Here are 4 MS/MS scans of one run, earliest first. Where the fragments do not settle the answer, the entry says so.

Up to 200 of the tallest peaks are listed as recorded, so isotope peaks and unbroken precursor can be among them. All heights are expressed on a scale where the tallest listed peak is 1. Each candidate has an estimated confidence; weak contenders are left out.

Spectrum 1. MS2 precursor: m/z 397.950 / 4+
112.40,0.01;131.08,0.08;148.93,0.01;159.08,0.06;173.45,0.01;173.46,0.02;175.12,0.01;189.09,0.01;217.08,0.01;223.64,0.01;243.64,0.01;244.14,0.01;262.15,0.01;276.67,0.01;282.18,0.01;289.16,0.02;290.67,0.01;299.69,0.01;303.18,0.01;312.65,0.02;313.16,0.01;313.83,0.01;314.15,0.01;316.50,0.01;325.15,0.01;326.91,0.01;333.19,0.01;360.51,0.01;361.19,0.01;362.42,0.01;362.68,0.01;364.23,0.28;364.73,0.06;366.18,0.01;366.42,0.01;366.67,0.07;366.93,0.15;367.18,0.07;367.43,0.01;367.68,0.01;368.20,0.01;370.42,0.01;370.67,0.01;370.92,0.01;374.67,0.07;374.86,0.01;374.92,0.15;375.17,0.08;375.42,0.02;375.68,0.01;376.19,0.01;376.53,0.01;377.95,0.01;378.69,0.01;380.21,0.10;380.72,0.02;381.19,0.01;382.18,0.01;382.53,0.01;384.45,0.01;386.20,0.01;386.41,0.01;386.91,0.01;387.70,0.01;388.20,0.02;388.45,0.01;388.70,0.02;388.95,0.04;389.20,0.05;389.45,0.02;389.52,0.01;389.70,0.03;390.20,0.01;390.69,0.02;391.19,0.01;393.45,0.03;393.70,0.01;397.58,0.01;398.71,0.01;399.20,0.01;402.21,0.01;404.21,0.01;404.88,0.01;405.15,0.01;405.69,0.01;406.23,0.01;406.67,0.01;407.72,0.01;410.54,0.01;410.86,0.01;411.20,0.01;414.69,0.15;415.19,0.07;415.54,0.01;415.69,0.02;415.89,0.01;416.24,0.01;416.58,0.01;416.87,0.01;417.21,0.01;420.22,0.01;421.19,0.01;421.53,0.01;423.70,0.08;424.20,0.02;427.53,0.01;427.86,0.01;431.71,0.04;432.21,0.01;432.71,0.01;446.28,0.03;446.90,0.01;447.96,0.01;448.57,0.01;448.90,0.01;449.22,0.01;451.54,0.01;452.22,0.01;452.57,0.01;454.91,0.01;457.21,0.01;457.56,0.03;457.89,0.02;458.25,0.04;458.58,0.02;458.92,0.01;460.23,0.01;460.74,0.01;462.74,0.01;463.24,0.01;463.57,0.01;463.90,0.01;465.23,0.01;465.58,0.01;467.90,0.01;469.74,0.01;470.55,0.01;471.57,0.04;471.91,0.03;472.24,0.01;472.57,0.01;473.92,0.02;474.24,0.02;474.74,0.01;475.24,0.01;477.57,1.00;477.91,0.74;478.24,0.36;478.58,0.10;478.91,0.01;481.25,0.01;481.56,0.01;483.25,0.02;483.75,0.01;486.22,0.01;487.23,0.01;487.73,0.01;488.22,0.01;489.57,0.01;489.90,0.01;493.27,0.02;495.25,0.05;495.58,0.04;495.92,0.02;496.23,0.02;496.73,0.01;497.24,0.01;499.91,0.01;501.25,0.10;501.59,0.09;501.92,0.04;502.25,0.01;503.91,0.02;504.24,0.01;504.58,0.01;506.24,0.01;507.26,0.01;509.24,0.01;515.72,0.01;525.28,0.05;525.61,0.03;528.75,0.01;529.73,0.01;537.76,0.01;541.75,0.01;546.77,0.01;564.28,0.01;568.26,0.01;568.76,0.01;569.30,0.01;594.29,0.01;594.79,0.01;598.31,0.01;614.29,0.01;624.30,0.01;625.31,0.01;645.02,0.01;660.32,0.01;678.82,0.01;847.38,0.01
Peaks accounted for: 131.08 is a2 | 159.08 is b2 | 189.09 is int(TS) | 244.14 is int(SR) | 290.67 is b6-H2O++ | 312.65 is y6++ | 366.18 is b10+++ | 376.19 is y14++++ | 381.19 is y7++ | 393.45 is prec-H2O++++ | 393.70 is prec-NH3++++ | 402.21 is b4 | 406.23 is y4 | 431.71 is y8++ | 432.21 is y8++ isotope | 432.71 is y8++ 2nd isotope | 448.57 is y12+++ | 448.90 is y12+++ isotope | 474.24 is b9-H2O++ | 474.74 is b9-H2O++ isotope | 475.24 is b9-H2O++ 2nd isotope | 477.57 is y13+++ | 477.91 is y13+++ isotope | 478.24 is y13+++ 2nd isotope | 478.58 is y13+++ 3rd isotope | 481.56 is b14+++ | 483.25 is b9++ | 483.75 is b9++ isotope | 487.23 is y9-H2O++ | 487.73 is y9-H2O++ isotope | 493.27 is y5 | 496.23 is y9++ | 496.73 is y9++ isotope | 497.24 is y9++ 2nd isotope | 501.25 is y14+++ | 501.59 is y14+++ isotope | 501.92 is y14+++ 2nd isotope | 502.25 is y14+++ 3rd isotope | 564.28 is int(PVETH) | 594.29 is y11++ | 594.79 is y11++ isotope | 624.30 is y6 | 625.31 is y6 isotope
First choice: SASRPVETHMSATSK [0.98]
Calculated monoisotopic mass: 1587.7675 Da | Explained intensity: 51% | Precursor neutral mass: 1587.771 Da | Specificity: one end was not made by the enzyme

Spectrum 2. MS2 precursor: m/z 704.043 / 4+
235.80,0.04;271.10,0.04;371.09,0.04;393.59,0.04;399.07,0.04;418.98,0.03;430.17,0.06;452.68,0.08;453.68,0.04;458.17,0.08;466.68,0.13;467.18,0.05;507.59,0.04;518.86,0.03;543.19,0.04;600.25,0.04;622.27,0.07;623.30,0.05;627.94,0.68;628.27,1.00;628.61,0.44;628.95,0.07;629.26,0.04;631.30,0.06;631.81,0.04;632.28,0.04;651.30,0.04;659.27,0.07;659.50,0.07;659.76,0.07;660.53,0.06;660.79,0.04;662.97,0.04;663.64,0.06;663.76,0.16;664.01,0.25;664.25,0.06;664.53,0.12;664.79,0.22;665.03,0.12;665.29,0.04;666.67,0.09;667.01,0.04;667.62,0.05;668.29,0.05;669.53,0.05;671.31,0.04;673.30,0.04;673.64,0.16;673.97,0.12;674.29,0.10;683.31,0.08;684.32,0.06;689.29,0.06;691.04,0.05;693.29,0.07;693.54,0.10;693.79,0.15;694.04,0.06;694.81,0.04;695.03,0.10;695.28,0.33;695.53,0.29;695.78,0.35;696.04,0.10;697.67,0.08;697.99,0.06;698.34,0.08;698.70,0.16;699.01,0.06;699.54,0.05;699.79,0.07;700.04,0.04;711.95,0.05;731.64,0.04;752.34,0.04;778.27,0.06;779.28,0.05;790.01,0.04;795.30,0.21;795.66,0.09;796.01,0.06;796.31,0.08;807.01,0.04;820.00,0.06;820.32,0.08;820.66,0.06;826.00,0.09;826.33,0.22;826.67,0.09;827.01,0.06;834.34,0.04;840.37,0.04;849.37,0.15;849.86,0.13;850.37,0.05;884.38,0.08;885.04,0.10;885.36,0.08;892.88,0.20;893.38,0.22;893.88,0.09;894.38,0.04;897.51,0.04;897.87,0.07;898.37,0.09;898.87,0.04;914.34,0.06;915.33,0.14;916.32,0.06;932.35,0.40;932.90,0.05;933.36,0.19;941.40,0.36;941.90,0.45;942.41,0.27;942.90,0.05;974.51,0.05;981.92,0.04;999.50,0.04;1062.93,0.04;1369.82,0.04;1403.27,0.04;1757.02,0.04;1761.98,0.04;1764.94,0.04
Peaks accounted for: 430.17 is b3 | 458.17 is b7-NH3++ | 466.68 is b7++ | 467.18 is b7++ isotope | 627.94 is y17+++ | 628.27 is y17+++ isotope | 628.61 is y17+++ 2nd isotope | 628.95 is y17+++ 3rd isotope | 659.27 is b12++ | 673.64 is y18+++ | 673.97 is y18+++ isotope | 683.31 is y6 | 684.32 is y6 isotope | 699.54 is prec-H2O++++ | 699.79 is prec-NH3++++ | 700.04 is prec-NH3++++ isotope | 778.27 is b6-NH3 | 795.30 is b6 | 796.31 is b6 isotope | 840.37 is y15-H2O++ | 849.37 is y15++ | 849.86 is y15++ isotope | 884.38 is y16-NH3++ | 892.88 is y16++ | 893.38 is y16++ isotope | 893.88 is y16++ 2nd isotope | 914.34 is b7-H2O | 915.33 is b7-NH3 | 932.35 is b7 | 932.90 is y17-NH3++ | 933.36 is b7 isotope | 941.40 is y17++ | 941.90 is y17++ isotope | 942.41 is y17++ 2nd isotope
First choice: (+43.01)-DRDYSDHPSGGSYRDSYESYGNSR [0.35]; else something else [0.65]
Precursor neutral mass: 2812.143 Da

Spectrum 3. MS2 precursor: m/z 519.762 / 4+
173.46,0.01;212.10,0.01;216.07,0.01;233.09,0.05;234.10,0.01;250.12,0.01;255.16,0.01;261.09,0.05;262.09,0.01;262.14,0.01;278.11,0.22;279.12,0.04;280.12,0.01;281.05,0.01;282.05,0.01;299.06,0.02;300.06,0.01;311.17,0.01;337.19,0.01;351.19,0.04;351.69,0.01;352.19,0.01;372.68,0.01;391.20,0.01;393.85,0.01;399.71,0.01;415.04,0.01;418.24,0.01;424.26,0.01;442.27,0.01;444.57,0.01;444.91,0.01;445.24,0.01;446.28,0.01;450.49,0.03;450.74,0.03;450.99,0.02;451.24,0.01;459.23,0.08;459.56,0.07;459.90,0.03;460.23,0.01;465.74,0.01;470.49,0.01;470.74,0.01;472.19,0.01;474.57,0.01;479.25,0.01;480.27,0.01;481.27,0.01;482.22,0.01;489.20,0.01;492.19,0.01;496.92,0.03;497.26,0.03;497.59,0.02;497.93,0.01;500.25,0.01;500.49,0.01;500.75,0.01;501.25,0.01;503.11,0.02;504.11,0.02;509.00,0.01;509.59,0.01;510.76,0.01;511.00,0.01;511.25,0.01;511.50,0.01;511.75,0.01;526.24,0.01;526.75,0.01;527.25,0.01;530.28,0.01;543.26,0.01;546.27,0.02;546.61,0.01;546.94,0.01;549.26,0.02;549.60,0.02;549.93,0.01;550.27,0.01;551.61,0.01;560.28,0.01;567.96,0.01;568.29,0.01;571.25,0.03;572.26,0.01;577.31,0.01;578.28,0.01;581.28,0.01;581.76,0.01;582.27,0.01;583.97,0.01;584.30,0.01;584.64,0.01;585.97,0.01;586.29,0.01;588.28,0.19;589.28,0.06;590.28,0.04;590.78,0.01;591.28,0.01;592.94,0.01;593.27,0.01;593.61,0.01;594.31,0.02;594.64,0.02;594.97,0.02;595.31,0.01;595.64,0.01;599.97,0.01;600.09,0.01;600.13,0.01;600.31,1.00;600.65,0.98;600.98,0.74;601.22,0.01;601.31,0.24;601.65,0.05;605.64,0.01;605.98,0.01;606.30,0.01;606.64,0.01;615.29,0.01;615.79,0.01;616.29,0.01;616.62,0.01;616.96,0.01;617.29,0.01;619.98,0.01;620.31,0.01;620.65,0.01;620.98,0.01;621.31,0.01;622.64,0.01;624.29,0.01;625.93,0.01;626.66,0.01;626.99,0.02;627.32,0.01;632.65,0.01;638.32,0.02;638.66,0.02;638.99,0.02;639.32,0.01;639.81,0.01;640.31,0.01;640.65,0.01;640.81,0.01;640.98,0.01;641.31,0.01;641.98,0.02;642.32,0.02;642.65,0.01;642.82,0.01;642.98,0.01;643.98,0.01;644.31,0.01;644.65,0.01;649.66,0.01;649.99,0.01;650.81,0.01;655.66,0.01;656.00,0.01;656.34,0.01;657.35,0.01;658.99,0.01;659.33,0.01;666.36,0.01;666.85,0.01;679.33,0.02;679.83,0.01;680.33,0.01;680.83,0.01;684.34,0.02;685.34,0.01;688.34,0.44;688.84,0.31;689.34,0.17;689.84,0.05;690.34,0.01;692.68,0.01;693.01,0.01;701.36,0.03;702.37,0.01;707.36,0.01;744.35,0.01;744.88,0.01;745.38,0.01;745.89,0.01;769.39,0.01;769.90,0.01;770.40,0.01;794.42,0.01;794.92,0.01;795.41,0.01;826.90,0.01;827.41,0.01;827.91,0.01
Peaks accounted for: 212.10 is int(NP) | 250.12 is a2 | 261.09 is b2-NH3 | 262.09 is b2-NH3 isotope | 262.14 is y2 | 278.11 is b2 | 279.12 is b2 isotope | 280.12 is b2 2nd isotope | 311.17 is int(PNV) | 393.85 is y10+++ | 424.26 is int(PNVL) | 450.49 is y16++++ | 450.74 is y16++++ isotope | 450.99 is y16++++ 2nd isotope | 451.24 is y16++++ 3rd isotope | 459.23 is y12+++ | 459.56 is y12+++ isotope | 459.90 is y12+++ 2nd isotope | 460.23 is y12+++ 3rd isotope | 472.19 is b4-NH3 | 496.92 is y13+++ | 497.26 is y13+++ isotope | 497.59 is y13+++ 2nd isotope | 497.93 is y13+++ 3rd isotope | 526.24 is y9++ | 526.75 is y9++ isotope | 560.28 is a5 | 567.96 is y15+++ | 568.29 is y15+++ isotope | 571.25 is b5-NH3 | 572.26 is b5-NH3 isotope | 581.28 is y10-H2O++ | 581.76 is y10-NH3++ | 588.28 is b5 | 589.28 is b5 isotope | 600.31 is y16+++ | 600.65 is y16+++ isotope | 600.98 is y16+++ 2nd isotope | 601.31 is y16+++ 3rd isotope | 605.64 is b16+++ | 638.32 is y17+++ | 638.66 is y17+++ isotope | 638.99 is y17+++ 2nd isotope | 639.32 is y17+++ 3rd isotope | 639.81 is y11++ | 640.31 is y11++ isotope | 640.81 is y11++ 2nd isotope | 641.31 is y11++ 3rd isotope | 679.33 is y12-H2O++ | 679.83 is y12-H2O++ isotope | 680.33 is y12-H2O++ 2nd isotope | 684.34 is b6-NH3 | 685.34 is b6-NH3 isotope | 688.34 is y12++ | 688.84 is y12++ isotope | 689.34 is y12++ 2nd isotope | 689.84 is y12++ 3rd isotope | 692.68 is prec+++ | 693.01 is prec+++ isotope | 701.36 is b6 | 702.37 is b6 isotope | 744.88 is y13++ | 745.38 is y13++ isotope | 745.89 is y13++ 2nd isotope | 794.42 is y14++ | 794.92 is y14++ isotope | 795.41 is y14++ 2nd isotope
First choice: YNPNVLPVQCTGKRDEDK [0.90]
Calculated monoisotopic mass: 2075.0106 Da | Explained intensity: 83% | Precursor neutral mass: 2075.019 Da

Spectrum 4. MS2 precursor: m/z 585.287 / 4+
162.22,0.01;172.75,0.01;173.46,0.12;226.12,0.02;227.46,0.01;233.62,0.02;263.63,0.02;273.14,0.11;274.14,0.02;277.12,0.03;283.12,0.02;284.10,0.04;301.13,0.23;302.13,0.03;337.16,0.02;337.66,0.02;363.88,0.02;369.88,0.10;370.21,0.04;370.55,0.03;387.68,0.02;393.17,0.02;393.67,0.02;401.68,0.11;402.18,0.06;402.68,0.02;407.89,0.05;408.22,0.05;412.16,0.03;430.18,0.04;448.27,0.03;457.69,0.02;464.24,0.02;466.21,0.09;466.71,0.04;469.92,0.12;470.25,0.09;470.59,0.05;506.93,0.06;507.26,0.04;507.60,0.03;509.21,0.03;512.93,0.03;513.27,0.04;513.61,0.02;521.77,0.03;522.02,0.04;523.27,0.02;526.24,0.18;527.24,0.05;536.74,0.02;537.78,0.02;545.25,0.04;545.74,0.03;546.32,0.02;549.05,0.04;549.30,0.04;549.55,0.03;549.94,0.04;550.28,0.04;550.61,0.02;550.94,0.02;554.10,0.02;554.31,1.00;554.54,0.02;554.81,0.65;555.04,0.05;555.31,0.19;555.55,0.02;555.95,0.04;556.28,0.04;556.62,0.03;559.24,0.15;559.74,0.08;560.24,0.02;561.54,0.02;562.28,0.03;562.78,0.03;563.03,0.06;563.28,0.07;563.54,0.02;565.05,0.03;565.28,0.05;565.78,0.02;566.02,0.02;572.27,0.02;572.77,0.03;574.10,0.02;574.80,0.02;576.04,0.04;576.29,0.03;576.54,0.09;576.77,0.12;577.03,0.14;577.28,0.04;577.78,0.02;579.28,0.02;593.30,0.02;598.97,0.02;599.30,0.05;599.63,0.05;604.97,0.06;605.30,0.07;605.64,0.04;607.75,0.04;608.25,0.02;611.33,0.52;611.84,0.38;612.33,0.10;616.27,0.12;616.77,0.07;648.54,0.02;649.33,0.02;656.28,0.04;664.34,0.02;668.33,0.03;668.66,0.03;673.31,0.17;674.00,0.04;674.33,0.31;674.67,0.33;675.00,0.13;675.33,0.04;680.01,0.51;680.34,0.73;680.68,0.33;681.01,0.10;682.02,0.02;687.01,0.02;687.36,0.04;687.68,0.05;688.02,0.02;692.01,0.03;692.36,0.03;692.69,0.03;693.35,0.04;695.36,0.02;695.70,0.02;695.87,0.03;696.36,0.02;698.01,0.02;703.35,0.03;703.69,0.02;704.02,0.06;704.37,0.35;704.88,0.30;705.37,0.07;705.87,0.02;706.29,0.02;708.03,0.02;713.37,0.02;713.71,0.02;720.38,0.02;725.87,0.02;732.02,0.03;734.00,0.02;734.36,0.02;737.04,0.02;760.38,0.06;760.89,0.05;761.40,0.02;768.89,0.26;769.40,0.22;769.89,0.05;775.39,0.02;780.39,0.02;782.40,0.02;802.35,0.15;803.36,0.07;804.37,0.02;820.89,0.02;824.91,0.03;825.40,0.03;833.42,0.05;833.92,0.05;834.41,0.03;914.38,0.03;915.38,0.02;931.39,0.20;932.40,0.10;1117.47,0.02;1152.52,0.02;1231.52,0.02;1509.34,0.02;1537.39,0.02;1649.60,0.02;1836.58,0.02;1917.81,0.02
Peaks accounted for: 226.12 is int(PQ) | 273.14 is a2 | 274.14 is int(TTA) | 277.12 is int(FE) | 283.12 is b2-H2O | 284.10 is b2-NH3 | 301.13 is b2 | 302.13 is b2 isotope | 369.88 is y10+++ | 370.21 is y10+++ isotope | 370.55 is y10+++ 2nd isotope | 407.89 is y11+++ | 408.22 is y11+++ isotope | 412.16 is int(EWN-H2O) | 430.18 is int(EWN) | 448.27 is y8++ | 469.92 is y12+++ | 470.25 is y12+++ isotope | 470.59 is y12+++ 2nd isotope | 509.21 is b4-NH3 | 512.93 is y13+++ | 513.27 is y13+++ isotope | 526.24 is b4 | 527.24 is b4 isotope | 554.31 is y10++ | 554.81 is y10++ isotope | 555.95 is y14+++ | 556.28 is y14+++ isotope | 556.62 is y14+++ 2nd isotope | 604.97 is y15+++ | 605.30 is y15+++ isotope | 605.64 is y15+++ 2nd isotope | 611.33 is y11++ | 611.84 is y11++ isotope | 656.28 is b5-NH3 | 673.31 is b5 | 680.01 is y17+++ | 680.34 is y17+++ isotope | 680.68 is y17+++ 2nd isotope | 681.01 is y17+++ 3rd isotope | 695.87 is y12-NH3++ | 704.37 is y12++ | 704.88 is y12++ isotope | 760.38 is y13-NH3++ | 760.89 is y13-NH3++ isotope | 768.89 is y13++ | 769.40 is y13++ isotope | 769.89 is y13++ 2nd isotope | 802.35 is b6 | 803.36 is b6 isotope | 804.37 is b6 2nd isotope | 833.42 is y14++ | 833.92 is y14++ isotope | 834.41 is y14++ 2nd isotope | 931.39 is b7 | 932.40 is b7 isotope | 1231.52 is b9
First choice: NWPQFEEWNPDLPHTTAKK [0.90]
Calculated monoisotopic mass: 2337.1178 Da | Explained intensity: 60% | Precursor neutral mass: 2337.119 Da | Specificity: one end was not made by the enzyme

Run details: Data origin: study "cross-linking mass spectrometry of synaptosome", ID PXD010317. Origin (species): Mus musculus. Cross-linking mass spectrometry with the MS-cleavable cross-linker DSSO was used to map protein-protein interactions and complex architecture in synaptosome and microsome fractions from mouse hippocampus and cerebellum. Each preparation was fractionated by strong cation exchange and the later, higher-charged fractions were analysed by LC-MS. Recorded for this sample: run type: fraction series; strain: C57BL/6; material: cerebellum; extract: synaptosome fraction; treatment: DSSO cross-linking; fraction: SCX fraction 19. The protein sample was treated with trypsin for digestion. MS/MS on LTQ Orbitrap Elite, fragmentation by CID.